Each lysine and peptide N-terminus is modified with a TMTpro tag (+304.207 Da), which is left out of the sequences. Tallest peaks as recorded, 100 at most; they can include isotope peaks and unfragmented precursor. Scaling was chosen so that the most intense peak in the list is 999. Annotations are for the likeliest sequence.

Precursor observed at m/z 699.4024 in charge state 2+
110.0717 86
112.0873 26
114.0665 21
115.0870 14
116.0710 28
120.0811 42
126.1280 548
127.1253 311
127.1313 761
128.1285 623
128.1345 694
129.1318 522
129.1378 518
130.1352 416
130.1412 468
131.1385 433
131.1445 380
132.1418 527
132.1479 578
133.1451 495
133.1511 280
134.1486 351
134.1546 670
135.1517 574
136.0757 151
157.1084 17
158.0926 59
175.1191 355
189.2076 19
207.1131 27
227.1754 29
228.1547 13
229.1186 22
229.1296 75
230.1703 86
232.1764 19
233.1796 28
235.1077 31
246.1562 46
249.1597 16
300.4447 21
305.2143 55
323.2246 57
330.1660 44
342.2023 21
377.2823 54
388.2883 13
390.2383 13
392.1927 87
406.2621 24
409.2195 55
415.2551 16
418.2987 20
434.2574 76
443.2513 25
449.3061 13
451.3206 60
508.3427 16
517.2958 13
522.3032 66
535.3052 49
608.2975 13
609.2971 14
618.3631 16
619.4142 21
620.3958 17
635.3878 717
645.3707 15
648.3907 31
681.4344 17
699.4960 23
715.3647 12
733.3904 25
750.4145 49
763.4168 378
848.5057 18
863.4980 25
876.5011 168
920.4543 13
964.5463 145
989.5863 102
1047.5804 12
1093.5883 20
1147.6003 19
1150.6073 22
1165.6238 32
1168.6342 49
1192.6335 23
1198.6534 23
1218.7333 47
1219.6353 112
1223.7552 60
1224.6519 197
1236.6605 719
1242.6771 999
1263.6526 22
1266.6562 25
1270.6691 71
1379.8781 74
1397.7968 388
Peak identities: 175.1191 y1, 246.1562 y2, 409.2195 y3, 522.3032 y4, 635.3878 y5, 750.4145 y6, 863.4980 y7, 964.5463 y8, 434.2574 b1, 535.3052 b2, 648.3907 b3, 763.4168 b4, 876.5011 b5, 989.5863 b6, 157.1084 y1-H2O, 158.0926 y1-NH3, 229.1296 y2-NH3, 392.1927 y3-NH3, 618.3631 y5-NH3, 733.3904 y6-NH3, 517.2958 b2-H2O, 406.2621 a1, 620.3958 a3, 848.5057 a5, 1397.7968 precursor, 330.1660 int TLD, 342.2023 int LDI, 390.2383 int ILY, 443.2513 int TLDI, 112.0873 imm(R-NH3), 136.0757 imm(Y), 305.2143 whole tag, 126.1280 reporter ion, 127.1253 reporter ion, 127.1313 reporter ion, 128.1285 reporter ion, 128.1345 reporter ion, 129.1318 reporter ion, 129.1378 reporter ion, 130.1352 reporter ion, 130.1412 reporter ion, 131.1385 reporter ion, 131.1445 reporter ion, 132.1418 reporter ion, 132.1479 reporter ion, 133.1451 reporter ion, 133.1511 reporter ion, 134.1486 reporter ion, 134.1546 reporter ion, 135.1517 reporter ion
Suggested sequence: ETLDILYAR [0.99]
Elemental formula: C57[13C]7H105N13[15N]2O19; Calculated monoisotopic mass: 1396.7887 Da; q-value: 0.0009; Protein: Citramalyl-CoA lyase, mitochondrial (CLYBL, Q8N0X4); Location: 218-226; Organism: Homo sapiens; Precursor neutral mass: 1396.790 Da

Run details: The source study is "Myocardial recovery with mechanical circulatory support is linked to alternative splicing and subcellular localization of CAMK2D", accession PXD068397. This sample is of Homo sapiens origin. The digesting enzyme was trypsin. Data were collected on Q Exactive HF-X. Multiply charged fragments may be listed at their singly charged m/z, since the data were charge-deconvoluted.